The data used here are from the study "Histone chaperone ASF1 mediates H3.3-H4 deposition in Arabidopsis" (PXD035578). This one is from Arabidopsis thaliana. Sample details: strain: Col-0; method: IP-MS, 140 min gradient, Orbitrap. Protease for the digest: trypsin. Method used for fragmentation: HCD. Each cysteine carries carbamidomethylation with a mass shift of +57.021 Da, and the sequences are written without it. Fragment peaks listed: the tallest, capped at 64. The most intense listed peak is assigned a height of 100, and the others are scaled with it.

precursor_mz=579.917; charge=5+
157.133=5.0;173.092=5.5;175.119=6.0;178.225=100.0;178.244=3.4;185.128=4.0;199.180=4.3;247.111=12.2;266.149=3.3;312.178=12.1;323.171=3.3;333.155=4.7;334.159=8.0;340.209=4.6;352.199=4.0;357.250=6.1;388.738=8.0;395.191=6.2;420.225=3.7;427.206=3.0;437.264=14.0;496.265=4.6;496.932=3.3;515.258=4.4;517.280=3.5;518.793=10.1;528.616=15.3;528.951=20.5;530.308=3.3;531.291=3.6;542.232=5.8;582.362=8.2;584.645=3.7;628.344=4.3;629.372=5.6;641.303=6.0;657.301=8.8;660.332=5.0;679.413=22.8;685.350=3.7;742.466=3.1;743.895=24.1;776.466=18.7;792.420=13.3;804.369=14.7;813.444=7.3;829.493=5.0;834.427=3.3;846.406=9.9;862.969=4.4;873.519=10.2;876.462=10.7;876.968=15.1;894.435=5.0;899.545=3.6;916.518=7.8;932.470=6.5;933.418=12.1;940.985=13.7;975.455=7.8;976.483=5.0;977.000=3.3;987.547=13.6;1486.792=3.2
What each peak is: y3 +PLK 357.250; y5 +PQ 582.362; y6 +P 679.413; y6^2 340.209; y7 +P 776.466; y7^2 388.738; y8 +P 873.519; y8^2 437.264; b3 +LTH 352.199; b4 +Y 515.258; b5 +I 628.344; b7 +EH 894.435; b12 1486.792; b12^2 743.895; b12^3 496.265; b13^2 +P 792.420; b13^3 528.616; b15^2 +PA 876.462; b15^3 584.645; b16^2 +E 940.985; b16-17^2 932.470; int PPA 266.149; int PPQ 323.171; int EPPA 395.191; int PPPQ 420.225; int PPPPQ 517.280; b13^3 13C 528.951; b15^2 13C 876.968
Top candidate: LTHYIEHPRPIEPPAEAAPPPPQPLK
Confidence: 0.99
Modified residues: none
Chemical formula: C135H207N35O36
Explained intensity: 45%
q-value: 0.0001
Residues whose order the peaks leave open: L1-H3, E6-H7, P8-E12, P14-A15, P22-Q23, P24-K26
Looks chimeric with: HGYIGEFEYVDDHR, 3+, precursor 579.59. Ions: y1 175.119; y2 312.178; y3 427.206; y4 542.232; y5 641.303; b6 657.301; b7 804.369